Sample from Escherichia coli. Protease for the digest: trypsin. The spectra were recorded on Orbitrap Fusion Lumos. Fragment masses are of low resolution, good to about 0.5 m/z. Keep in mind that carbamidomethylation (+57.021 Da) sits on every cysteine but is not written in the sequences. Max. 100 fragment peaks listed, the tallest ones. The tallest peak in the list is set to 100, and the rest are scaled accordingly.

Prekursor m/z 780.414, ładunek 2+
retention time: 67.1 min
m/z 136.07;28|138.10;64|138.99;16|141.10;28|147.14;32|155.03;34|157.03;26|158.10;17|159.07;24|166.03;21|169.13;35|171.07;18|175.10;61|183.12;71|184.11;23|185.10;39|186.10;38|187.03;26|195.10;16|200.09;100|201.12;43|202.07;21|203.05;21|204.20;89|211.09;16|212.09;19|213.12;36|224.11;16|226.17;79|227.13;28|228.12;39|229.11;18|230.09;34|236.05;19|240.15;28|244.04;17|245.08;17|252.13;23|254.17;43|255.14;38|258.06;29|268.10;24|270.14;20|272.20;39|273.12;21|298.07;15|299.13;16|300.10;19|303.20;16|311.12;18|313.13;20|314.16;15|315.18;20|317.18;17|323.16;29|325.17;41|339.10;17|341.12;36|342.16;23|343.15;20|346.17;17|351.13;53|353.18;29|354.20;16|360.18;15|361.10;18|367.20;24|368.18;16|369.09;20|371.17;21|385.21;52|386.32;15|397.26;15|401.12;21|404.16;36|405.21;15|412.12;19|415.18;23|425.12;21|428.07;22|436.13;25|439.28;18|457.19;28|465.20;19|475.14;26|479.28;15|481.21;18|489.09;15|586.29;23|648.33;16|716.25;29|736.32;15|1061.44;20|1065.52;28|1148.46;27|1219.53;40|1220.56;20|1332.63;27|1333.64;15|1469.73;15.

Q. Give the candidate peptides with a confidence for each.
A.
  VKIASSGLCGSDLPR: 99%

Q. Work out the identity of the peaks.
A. 200.09 a2 | 175.10 y1 | 385.21 y3 | 254.17 y2-H2O | 1219.53 y12 | 228.12 b2 | 272.20 y2 | 341.12 b3 | 323.16 b3-H2O | 1148.46 y11 | 1332.63 y13 | 157.03 y1-H2O | 367.20 y3-H2O | 586.29 b6 | 1220.56 y12 iso1 | 313.13 a3 | 1061.44 y10 | 412.12 b4 | 481.21 b5-H2O | 211.09 b2-NH3 | 386.32 y3 iso1 | 1333.64 y13 iso1

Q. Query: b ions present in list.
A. b2, b3, b4 and b6.

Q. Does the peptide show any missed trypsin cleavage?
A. 1: after K2.

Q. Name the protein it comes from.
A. Galactitol 1-phosphate 5-dehydrogenase (gatD, P0A9S4), residues 30 to 44.